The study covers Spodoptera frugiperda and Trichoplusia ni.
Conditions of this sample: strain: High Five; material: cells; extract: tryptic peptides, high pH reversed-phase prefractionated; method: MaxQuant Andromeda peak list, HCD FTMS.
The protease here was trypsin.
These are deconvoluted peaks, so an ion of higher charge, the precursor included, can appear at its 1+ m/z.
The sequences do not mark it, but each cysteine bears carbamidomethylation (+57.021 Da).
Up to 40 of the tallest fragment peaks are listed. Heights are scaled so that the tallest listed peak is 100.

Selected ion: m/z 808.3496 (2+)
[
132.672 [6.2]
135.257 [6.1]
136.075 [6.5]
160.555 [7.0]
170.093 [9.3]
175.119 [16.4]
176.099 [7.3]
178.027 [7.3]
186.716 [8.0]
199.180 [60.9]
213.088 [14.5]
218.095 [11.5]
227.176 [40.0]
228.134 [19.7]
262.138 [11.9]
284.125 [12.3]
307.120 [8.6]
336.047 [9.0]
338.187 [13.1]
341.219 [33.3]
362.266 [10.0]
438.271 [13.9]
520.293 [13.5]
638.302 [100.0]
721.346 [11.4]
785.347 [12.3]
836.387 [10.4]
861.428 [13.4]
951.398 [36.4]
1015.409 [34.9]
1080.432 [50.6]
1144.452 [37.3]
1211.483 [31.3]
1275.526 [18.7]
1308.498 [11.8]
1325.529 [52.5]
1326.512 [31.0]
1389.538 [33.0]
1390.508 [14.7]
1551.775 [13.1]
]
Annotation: y1 = 175.119, y2 = 338.187, y4 = 638.302, y5 = 785.347, y7 = 1015.409, y8 = 1144.452, y10 = 1389.538, b2 = 227.176, b3 = 341.219, y5-CH4SO = 721.346, y7-CH4SO = 951.398, y9-CH4SO = 1211.483, y10-CH4SO = 1325.529, a2 = 199.180, int(LN) = 228.134, imm. Y = 136.075
Top candidate: ILNMEDDM[Oxidation]NWYR
Match probability: 99%
PTMs: oxidation on M8
Chemical formula: C69H102N18O23S2
Precursor mass error: +2.5 ppm
Matched intensity: 63%
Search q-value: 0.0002
Residues whose order the peaks leave open: N9-W10